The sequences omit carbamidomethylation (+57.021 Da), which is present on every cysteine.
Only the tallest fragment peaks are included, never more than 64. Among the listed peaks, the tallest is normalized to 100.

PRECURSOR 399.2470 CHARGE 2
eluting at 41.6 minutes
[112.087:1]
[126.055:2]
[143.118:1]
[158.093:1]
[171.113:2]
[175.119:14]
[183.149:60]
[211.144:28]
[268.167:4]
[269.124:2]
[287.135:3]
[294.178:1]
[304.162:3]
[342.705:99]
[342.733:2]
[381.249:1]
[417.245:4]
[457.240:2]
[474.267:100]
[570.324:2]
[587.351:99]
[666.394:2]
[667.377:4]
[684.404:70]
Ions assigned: 112.087 imm R-NH3, 143.118 internal-LG-CO, 158.093 y1-NH3, 171.113 internal-LG, 175.119 y1, 183.149 a2, 211.144 b2, 268.167 internal-PLG, 287.135 y2-NH3, 294.178 y5++, 304.162 y2, 342.705 y6++, 381.249 b4, 417.245 y3, 457.240 y4-NH3, 474.267 y4, 570.324 y5-NH3, 587.351 y5, 666.394 y6-H2O, 667.377 y6-NH3, 684.404 y6
Candidates, best first:
1. IPLGLER: firm
PTMs: none
Molecular formula: C36H64N10O10
Calculated monoisotopic mass: 796.4807 Da
Error: -1.6 ppm
Cleavages seen: 6 of 6
Precursor neutral mass: 796.479 Da

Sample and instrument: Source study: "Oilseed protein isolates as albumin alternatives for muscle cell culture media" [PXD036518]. Experimental condition: organism: Brassica napus; material: rapeseed protein isolate; extract: alkaline extraction, acid precipitation, soluble at pH 7.2, ultrafiltration 3 kDa. Digested with trypsin. Precursors were fragmented using HCD; instrument: Orbitrap Exploris 480.